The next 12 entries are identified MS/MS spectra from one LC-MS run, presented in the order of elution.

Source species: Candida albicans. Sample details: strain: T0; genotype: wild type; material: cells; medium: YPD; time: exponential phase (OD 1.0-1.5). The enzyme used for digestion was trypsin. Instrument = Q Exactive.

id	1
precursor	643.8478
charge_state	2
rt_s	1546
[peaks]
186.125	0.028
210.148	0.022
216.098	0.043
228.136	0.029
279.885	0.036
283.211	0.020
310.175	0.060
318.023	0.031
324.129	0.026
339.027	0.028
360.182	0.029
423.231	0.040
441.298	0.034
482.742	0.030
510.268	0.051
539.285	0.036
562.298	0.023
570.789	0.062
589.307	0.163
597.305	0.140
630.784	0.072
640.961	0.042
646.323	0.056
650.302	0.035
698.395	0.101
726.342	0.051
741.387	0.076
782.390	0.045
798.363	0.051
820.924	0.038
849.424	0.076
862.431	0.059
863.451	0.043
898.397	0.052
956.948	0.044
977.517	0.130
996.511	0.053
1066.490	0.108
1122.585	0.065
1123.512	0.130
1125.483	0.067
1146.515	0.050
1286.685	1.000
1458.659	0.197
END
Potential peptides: {"VAFRDPYKYK": "good, 90%"}
PTMs: none; Protein match: Large ribosomal subunit protein uL2 (RPL2, A0A1D8PF08)
Explained peaks:
mz,ion
310.175,y2
589.307,b5
849.424,b7
977.517,b8
570.789,b9^2
1286.685,precursor

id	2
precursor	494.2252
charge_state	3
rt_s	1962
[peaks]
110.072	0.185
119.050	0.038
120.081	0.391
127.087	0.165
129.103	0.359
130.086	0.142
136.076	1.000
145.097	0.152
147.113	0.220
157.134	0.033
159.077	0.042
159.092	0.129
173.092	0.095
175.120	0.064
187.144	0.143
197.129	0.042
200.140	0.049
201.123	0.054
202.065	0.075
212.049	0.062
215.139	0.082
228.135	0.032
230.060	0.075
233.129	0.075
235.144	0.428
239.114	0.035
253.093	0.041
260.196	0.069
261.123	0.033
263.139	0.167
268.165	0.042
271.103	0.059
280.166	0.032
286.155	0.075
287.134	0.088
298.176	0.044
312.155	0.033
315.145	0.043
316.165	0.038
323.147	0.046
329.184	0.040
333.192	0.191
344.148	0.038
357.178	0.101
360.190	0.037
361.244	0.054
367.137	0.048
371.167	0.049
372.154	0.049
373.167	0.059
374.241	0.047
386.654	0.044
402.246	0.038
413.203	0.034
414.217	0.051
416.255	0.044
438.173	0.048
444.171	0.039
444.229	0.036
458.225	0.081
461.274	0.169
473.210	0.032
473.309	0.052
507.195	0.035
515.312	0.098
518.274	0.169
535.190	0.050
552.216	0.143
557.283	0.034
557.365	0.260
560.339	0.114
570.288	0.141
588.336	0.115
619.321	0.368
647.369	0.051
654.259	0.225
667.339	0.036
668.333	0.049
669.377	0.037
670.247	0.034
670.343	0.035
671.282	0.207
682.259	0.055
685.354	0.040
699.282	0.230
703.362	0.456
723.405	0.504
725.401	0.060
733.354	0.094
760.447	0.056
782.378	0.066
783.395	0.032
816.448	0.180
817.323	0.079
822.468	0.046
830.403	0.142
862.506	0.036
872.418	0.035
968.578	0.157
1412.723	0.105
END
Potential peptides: {"ANHDNFYTGQWK": "firm, 99%"}
PTMs: none; Protein match: F-actin-capping protein subunit alpha (CAP01, Q5A893)
Explained peaks:
mz,ion
147.113,y1
333.192,y2
518.274,y4
619.321,y5
782.378,y6
323.147,b3
438.173,b4
552.216,b5
699.282,b6
129.103,y1-18
130.086,y1-17
316.165,y2-17
444.229,y3-17
535.190,b5-17
682.259,b6-17
287.134,int(TGQ)
367.137,int(NHD)
110.072,imm(H)
120.081,imm(F)
136.076,imm(Y)
159.092,imm(W)

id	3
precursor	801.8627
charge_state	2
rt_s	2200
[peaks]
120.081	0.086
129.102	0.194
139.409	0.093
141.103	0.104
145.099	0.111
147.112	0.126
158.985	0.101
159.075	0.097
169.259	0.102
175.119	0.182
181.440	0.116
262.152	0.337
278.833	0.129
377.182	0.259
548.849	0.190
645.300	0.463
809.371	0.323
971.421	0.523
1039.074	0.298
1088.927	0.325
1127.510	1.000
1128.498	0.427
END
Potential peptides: {"APSGYGVYYGPNDSR": "good, 90%"}
PTMs: none; Protein match: Ribonuclease H (CAALFM_C603260WA, A0A1D8PQ43)
Explained peaks:
mz,ion
175.119,y1
262.152,y2
377.182,y3
645.300,y6
971.421,y8
1127.510,y10
141.103,a2

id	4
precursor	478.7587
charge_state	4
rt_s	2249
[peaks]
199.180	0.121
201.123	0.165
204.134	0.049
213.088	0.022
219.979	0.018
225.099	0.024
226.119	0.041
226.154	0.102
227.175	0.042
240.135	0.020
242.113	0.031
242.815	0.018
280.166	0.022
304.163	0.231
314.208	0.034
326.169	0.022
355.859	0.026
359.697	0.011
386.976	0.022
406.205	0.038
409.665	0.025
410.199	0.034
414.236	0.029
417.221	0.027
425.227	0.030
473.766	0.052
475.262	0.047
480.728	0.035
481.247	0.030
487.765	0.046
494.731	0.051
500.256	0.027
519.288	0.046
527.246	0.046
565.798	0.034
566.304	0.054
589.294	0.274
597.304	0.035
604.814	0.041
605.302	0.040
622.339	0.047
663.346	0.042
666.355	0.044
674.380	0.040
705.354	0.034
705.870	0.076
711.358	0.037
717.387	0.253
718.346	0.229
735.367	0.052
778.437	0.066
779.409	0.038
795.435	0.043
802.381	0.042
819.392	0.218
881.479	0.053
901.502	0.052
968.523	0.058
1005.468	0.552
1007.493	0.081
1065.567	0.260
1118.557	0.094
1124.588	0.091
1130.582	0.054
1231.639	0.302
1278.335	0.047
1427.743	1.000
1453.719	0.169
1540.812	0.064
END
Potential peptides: {"STAPKPSLNDAIKGIDER": "good, 90%"}
PTMs: none; Protein match: Cta1p (CTA1, Q5A4P1)
Explained peaks:
mz,ion
304.163,y2
589.294,y5
717.387,y6
901.502,y8
1130.582,y10
565.798,y10^2
622.339,y11^2
1427.743,y13
778.437,y14^2
519.288,y14^3
500.256,y9-17^2
705.870,y13-17^2
242.113,b3-18
414.236,int(KGID)
527.246,int(PSLND)
Likely also present: TVLIWTQDRDGK (3+, m/z 477.92): b2 201.123, y2 204.134, b3 314.208, y4 475.262, y6 718.346, y7 819.392, y9 1118.557, y10 1231.639

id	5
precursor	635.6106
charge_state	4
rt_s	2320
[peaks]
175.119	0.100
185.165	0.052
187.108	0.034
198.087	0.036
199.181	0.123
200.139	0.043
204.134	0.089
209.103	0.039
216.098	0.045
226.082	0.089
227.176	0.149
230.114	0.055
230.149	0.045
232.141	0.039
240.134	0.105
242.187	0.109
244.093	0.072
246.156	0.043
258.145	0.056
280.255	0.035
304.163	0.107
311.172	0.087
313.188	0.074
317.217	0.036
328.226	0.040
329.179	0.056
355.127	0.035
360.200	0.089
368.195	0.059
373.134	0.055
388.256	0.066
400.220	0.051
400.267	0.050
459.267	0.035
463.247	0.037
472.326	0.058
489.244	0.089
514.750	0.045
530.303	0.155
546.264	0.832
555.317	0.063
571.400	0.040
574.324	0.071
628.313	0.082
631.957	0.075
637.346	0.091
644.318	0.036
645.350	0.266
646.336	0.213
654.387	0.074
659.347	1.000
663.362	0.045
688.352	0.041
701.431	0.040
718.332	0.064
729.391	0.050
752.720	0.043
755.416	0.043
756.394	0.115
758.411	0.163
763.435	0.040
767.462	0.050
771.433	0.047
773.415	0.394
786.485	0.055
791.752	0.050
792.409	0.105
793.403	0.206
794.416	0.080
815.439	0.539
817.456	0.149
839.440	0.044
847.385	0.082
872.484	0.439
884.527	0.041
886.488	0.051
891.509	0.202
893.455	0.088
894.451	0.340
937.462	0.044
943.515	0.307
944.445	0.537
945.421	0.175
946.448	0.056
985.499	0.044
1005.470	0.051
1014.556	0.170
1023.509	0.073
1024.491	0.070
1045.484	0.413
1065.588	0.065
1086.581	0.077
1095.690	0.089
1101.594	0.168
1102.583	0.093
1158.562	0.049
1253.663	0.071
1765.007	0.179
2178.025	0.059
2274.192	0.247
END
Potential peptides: {"KTPSKLEVIVKASNTQGVLGEQGR": "good, 90%"}
PTMs: none; Protein match: Small ribosomal subunit protein uS3 (RPS3, A0A1D8PSV5)
Explained peaks:
mz,ion
175.119,y1
232.141,y2
360.200,y3
489.244,y4
546.264,y5
659.347,y6
758.411,y7
815.439,y8
230.149,b2
1095.690,b10
891.509,b17^2
463.247,y9-18^2
1765.007,b17-17
313.188,int(PSK)
555.317,int(PSKLE)
654.387,int(PSKLEV)

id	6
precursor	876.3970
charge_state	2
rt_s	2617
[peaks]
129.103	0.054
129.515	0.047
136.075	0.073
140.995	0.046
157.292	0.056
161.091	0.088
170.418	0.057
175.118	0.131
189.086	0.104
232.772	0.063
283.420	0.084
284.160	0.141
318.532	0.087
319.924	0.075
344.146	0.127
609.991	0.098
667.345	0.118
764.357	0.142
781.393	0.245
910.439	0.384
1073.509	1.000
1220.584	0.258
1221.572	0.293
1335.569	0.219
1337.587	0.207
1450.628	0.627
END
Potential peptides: {"STIDDFYENYNSKR": "firm, 99%"}
PTMs: none; Protein match: Clathrin light chain (CLC1, Q5AMQ2)
Explained peaks:
mz,ion
175.118,y1
667.345,y5
781.393,y6
910.439,y7
1073.509,y8
1220.584,y9
1450.628,y11
189.086,b2
764.357,y6-17
284.160,b3-18
161.091,a2
344.146,int(IDD)
136.075,imm(Y)

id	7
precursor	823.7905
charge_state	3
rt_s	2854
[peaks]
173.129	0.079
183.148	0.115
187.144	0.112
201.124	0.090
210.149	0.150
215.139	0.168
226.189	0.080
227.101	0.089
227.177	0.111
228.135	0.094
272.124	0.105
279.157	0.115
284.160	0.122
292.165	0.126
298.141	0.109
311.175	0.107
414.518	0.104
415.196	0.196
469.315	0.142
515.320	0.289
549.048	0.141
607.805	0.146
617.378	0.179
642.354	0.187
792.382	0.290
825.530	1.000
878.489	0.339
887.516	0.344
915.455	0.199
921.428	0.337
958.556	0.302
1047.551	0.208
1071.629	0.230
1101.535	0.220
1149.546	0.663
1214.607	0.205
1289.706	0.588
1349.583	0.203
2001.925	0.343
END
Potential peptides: {"NKDVQTAASDALLAIASAITPTAVK": "good, 90%"}
PTMs: none; Protein match: Elongation factor 3 (CEF3, P25997)
Explained peaks:
mz,ion
515.320,y5
887.516,y9
958.556,y10
1071.629,y11
915.455,b9
1101.535,b11
1214.607,b12
607.805,b12^2
201.124,y4-17^2

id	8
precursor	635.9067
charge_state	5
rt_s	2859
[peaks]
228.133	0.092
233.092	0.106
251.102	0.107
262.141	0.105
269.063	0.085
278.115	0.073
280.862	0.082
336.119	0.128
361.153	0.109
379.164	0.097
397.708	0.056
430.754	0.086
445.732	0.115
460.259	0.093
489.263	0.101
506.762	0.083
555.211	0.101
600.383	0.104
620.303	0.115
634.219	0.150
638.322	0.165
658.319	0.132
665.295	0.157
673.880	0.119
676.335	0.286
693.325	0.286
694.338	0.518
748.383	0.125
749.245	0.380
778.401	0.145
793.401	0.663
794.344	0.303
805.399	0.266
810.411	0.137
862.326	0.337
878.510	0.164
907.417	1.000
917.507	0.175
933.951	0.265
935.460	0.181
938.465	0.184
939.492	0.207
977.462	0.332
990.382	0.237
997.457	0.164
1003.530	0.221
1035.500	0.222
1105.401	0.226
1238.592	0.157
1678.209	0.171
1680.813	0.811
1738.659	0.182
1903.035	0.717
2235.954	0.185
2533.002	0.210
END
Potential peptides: {"KFTESTVDSLNSWADQKYHQYNKTER": "good, 90%"}
PTMs: none; Protein match: MICOS complex subunit (CAALFM_C105490CA, Q5A2C6)
Explained peaks:
mz,ion
810.411,y6
938.465,y7
1238.592,y9
805.399,y12^2
1680.813,y13
933.951,y14^2
977.462,y15^2
694.338,b6
793.401,b7
676.335,b6-18

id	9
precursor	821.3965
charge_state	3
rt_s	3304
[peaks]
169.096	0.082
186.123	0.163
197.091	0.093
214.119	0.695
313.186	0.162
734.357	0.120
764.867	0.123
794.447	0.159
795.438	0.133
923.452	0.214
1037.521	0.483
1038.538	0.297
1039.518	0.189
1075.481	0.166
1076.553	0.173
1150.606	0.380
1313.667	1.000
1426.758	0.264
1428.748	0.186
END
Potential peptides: {"VNVSSMSSDELYINENYKLEK": "good, 90%"}
PTMs: none; Protein match: Actin patches distal protein 1 (CAALFM_C301150CA, A0A1D8PJ61)
Explained peaks:
mz,ion
794.447,y6
1037.521,y8
1150.606,y9
1313.667,y10
1426.758,y11
1075.481,y18^2
214.119,b2
313.186,b3
197.091,b2-17
186.123,a2

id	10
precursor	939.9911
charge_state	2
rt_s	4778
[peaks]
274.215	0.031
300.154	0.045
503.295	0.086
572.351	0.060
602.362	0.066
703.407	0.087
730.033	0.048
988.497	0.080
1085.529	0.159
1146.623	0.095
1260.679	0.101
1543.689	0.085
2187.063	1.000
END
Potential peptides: {"LTAADFNGC(cam)LLTVLQSR": "good, 90%"}
PTMs: carbamidomethylation on C9; Protein match: Ribonuclease P protein subunit (POP4, A0A1D8PQ05)
Explained peaks:
mz,ion
503.295,y4
602.362,y5
703.407,y6
1146.623,y10
1260.679,y11

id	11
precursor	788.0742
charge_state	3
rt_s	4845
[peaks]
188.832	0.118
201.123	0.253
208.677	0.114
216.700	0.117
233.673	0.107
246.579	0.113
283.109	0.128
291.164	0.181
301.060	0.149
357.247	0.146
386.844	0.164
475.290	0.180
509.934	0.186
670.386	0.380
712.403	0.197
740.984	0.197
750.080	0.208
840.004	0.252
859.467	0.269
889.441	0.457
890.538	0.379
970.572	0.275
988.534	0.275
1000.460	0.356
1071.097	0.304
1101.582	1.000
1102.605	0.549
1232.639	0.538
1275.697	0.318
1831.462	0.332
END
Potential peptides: {"EALRLEFLEMLQNGQDLASGK": "good, 90%"}
PTMs: none; Protein match: Uncharacterized protein (EMF1, A0A1D8PQ33)
Explained peaks:
mz,ion
291.164,y3
475.290,y5
889.441,y9
712.403,b6
859.467,b7
1101.582,b9
1232.639,b10
1000.460,y10-17

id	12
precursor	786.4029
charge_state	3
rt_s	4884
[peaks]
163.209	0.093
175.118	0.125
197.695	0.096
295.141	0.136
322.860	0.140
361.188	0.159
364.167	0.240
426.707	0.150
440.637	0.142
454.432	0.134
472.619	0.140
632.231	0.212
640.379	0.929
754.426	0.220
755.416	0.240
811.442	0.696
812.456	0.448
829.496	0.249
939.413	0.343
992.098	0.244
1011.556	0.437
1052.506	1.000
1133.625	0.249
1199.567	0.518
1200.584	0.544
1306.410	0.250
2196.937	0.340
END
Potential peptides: {"(ac)-SYSDHPPIIFFSIGNPGPITR": "good, 90%"}
PTMs: acetylation on the N-terminus; Protein match: Peptidyl-tRNA hydrolase (CAALFM_C201910WA, A0A1D8PGI6)
Explained peaks:
mz,ion
175.118,y1
640.379,y6
754.426,y7
811.442,y8
1011.556,y10
632.231,b5
939.413,b8
1052.506,b9
1199.567,b10